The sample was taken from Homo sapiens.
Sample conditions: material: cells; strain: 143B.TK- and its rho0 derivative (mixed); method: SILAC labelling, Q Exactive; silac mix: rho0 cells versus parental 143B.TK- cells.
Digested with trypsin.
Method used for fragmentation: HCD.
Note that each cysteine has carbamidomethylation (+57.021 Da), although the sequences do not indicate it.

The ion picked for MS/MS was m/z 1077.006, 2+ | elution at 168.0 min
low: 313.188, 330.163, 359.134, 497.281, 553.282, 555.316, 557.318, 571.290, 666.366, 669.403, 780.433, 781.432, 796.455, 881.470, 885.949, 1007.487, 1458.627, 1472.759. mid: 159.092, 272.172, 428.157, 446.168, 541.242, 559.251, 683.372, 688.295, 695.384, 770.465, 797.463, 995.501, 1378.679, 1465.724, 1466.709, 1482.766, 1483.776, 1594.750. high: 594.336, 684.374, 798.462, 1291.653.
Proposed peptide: [Carbamyl]-EWSLESSPAQNWTPPQPR - secure
Molecular formula: C95H137N27O31; Matched intensity: 65%; Bonds covered: 12 of 17; Protein: ADP-ribosylation factor GTPase-activating protein 1 (ARFGAP1, Q8N6T3); Species: Homo sapiens; Observed mass: 2151.997 Da; Order not shown by the fragments: E1-W2, P8-Q10, P15-Q16, P17-R18
What each peak is:
imm W	159.092
y2	272.172
internal-SLE	330.163
b2	359.134
b3-H2O	428.157
b3	446.168
y4	497.281
b4-H2O	541.242
y9-H2O^2+	553.282
b4	559.251
y5	594.336
b5	688.295
y6	695.384
y7	881.470
y8	995.501
y11	1291.653
y12	1378.679
b12	1458.627
y13	1465.724
y14	1594.750